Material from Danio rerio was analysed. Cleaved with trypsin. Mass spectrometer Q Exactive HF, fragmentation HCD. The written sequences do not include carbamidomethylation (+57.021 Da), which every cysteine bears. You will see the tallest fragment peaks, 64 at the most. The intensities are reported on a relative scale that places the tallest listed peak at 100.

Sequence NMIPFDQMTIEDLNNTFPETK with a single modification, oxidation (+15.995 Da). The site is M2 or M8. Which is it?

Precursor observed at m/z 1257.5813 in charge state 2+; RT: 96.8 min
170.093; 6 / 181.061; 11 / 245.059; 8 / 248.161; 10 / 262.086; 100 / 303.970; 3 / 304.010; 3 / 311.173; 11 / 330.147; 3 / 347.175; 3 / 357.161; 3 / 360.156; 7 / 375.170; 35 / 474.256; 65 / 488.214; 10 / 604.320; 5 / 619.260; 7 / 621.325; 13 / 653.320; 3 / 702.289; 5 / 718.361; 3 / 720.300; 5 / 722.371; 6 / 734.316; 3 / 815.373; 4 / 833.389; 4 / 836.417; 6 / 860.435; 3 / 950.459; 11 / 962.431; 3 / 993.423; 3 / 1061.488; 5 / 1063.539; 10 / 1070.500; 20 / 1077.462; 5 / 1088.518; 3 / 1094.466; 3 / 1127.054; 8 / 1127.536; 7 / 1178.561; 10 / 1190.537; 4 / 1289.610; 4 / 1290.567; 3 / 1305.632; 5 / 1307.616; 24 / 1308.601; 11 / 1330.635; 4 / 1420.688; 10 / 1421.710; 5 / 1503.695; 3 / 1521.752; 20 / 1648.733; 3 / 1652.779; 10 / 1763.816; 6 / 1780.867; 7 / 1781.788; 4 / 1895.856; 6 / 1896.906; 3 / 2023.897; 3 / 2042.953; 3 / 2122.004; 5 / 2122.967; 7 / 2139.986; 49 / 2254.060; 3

The modification resides on M2; written in full, NM(ox)IPFDQMTIEDLNNTFPETK. Fits M2, not M8: b2 at 262.086, b3 at 375.170 and y18 at 2139.986.

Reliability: near certain, 99%
Assignments:
- b2, 262.086
- y4, 474.256
- y18, 2139.986
- b3, 375.170
- y11, 1307.616
- y13, 1521.752
- y18²⁺, 1070.500
- y5, 621.325
- b3-CH4SO, 311.173
- y8, 950.459
- y14, 1652.779
- y9, 1063.539
- y12, 1420.688
- y10, 1178.561
- int PFDQ, 488.214
- y2, 248.161
- b2-NH3, 245.059
- y19²⁺, 1127.054
- y15, 1780.867
- int PFD, 360.156
- y18-NH3, 2122.967
- y16, 1895.856
- y15-NH3, 1763.816
- y7, 836.417
- y6, 722.371
- int PFDQMT, 720.300
- y18-H2O²⁺, 1061.488
- y18-H2O, 2122.004
- y11-H2O, 1289.610
- b10-NH3, 1190.537
- b8, 993.423
- a3, 347.175
- b3-H2O, 357.161
- y11-NH3, 1290.567
- b9, 1094.466
- b17-NH3, 2023.897
- b6, 734.316
- y17, 2042.953